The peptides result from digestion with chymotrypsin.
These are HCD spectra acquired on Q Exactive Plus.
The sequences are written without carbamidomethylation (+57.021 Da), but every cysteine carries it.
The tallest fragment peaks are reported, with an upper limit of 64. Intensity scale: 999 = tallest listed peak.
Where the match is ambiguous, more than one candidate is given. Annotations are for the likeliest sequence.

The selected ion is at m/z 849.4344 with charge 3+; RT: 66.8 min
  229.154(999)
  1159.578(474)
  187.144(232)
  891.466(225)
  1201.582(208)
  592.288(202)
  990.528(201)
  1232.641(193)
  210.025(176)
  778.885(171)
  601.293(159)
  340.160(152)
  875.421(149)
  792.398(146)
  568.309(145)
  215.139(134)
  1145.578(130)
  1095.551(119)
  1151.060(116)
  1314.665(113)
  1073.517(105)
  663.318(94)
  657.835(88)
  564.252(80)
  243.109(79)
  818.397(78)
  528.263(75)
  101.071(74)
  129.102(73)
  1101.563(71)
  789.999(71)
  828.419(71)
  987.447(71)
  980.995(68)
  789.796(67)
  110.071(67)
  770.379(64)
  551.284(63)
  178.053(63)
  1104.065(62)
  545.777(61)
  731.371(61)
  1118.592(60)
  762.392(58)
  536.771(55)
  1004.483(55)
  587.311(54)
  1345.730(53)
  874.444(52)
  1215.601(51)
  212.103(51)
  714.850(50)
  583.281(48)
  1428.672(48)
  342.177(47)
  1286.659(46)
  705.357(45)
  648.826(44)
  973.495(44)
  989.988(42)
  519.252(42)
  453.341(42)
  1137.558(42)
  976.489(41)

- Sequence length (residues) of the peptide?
  Residue count: 24.

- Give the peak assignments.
  - 229.154: y2 +PL
- 568.309: y5 +PNQ
- 792.398: y7 +SH
- 891.466: y8 +V
- 990.528: y9 +V
- 1118.592: y10 +Q
- 1232.641: y11 +N
- 1345.730: y12 +I
- 215.139: b2 +TL
- 587.311: b5 +ESR
- 731.371: b7 +GS
- 818.397: b8 +S
- 875.421: b9 +G
- 1073.517: b11 +PT
- 1201.582: b12 +Q
- 601.293: b12 2+
- 1314.665: b13 +I
- 657.835: b13 2+
- 714.850: b14 2+ +N
- 778.885: b15 2+ +Q
- 828.419: b16 2+ +V
- 989.988: b19 2+ +VSH
- 1095.551: b21 2+ +PN
- 1159.578: b22 2+ +Q
- 551.284: y5-NH3
- 874.444: y8-NH3
- 1101.563: y10-NH3
- 1215.601: y11-NH3
- 528.263: b11-H2O 2+
- 592.288: b12-H2O 2+
- 648.826: b13-H2O 2+
- 770.379: b15-NH3 2+
- 980.995: b19-H2O 2+
- 1151.060: b22-NH3 2+
- 187.144: a2
- 1286.659: a13
- 212.103: internal PN
- 243.109: internal NQ
- 340.160: internal PNQ
- 342.177: internal NQV
- 101.071: Q immonium
- 110.071: H immonium

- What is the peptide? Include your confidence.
  TLESRGSSGPTQINQVVSHPNQPL
Est. probability: 99%

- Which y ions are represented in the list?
  y2, y5, y7, y8, y9, y10, y11 and y12.

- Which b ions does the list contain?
  b2, b5, b7, b8, b9, b11, b12, b13, b14, b15, b16, b19, b21 and b22.

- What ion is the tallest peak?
  The ion y2 gives the peak at m/z 229.154; it corresponds to the last 2 residues (PL), charge 1+.

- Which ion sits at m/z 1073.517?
  At m/z 1073.517 the ion is b11, which denotes the first 11 residues (TLESRGSSGPT), charge 1+.